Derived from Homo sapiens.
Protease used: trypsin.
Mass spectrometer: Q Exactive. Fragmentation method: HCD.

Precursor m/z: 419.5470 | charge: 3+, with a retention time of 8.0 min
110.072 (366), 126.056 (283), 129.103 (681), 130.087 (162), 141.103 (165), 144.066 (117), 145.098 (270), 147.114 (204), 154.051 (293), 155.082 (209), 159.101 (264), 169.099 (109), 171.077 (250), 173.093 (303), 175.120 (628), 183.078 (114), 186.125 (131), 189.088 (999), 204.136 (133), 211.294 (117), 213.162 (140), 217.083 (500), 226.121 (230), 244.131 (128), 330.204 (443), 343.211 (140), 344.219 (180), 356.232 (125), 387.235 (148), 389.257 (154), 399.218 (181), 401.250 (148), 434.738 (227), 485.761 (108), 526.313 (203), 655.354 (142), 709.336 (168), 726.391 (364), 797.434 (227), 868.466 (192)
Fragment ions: y1 +K = 147.114; y2 +G = 204.136; y3 +K[Carbamidomethyl] = 389.257; y4 +H = 526.313; y5 +E = 655.354; y6 +A = 726.391; y7 +A = 797.434; y7^2 = 399.218; y8 +A = 868.466; y8^2 = 434.738; b2 +SE = 217.083; y1-18 = 129.103; y1-17 = 130.087; y2-18 = 186.125; a2 = 189.088; internal AT-28 = 145.098; internal AT-18 = 155.082; internal AT = 173.093; internal ATA-18 = 226.121; internal ATA = 244.131; imm H = 110.072
Peptide call: SEATAAAEHK[Carbamidomethyl]GK
Match confidence: 85%
Alternative assignments: SEATAAAEH[Carbamidomethyl]KGK (prob. 5%)
Modifications: carbamidomethylation on K10 | Elemental formula: C51H85N17O20 | Matched intensity: 60% | Backbone bonds with an ion: 9 of 11 | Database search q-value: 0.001 | From protein: Phosphoenolpyruvate carboxykinase, cytosolic [GTP] (PCK1, P35558) | Protein positions: 462-473 | Protein's organism: Homo sapiens | Precursor neutral mass: 1255.619 Da | Stretches of unproven order: S1-E2, A3-T4